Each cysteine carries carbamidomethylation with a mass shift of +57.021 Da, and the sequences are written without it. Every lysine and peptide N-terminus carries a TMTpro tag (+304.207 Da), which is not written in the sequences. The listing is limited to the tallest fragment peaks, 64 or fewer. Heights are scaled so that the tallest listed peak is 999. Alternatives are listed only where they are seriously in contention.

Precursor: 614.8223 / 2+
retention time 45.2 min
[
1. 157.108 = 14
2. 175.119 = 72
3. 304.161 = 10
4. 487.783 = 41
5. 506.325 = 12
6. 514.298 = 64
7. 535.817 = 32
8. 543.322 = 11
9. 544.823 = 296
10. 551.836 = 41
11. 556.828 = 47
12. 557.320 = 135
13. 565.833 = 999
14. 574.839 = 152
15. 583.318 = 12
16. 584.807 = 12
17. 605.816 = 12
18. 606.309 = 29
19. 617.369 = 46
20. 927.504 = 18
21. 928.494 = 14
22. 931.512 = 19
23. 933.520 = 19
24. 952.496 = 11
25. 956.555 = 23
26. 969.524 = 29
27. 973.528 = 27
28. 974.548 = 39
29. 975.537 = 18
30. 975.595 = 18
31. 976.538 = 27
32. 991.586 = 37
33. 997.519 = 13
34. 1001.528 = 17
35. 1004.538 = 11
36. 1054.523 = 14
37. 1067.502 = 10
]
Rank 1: SRS(ph)PIER - 0.90 / S(ph)RSPIER - 0.05
Too few site-determining ions to place the modification firmly.
Mods: phosphorylation on S3; Formula: C42[13C]7H87N14[15N]2O18P; Theoretical neutral mass: 1227.6297 Da; Error: +0.2 ppm; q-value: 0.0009; Order taken from the database: S1-S3, P4-I5
Ions assigned, assuming the first: 175.12 = y1, 304.16 = y2, 514.30 = y4, 1054.52 = b6, 157.11 = y1-H2O, 583.32 = y5-H3PO4, 617.37 = b3-H3PO4, 956.56 = b6-H3PO4, 565.83 = precursor-H3PO4^2+, 605.82 = precursor-H2O^2+, 606.31 = precursor-NH3^2+

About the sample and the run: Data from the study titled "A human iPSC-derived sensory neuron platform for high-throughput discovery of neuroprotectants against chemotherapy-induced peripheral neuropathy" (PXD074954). The biological material was derived from Homo sapiens. Peptides were generated by digestion with trypsin. Setup: Orbitrap Ascend, HCD.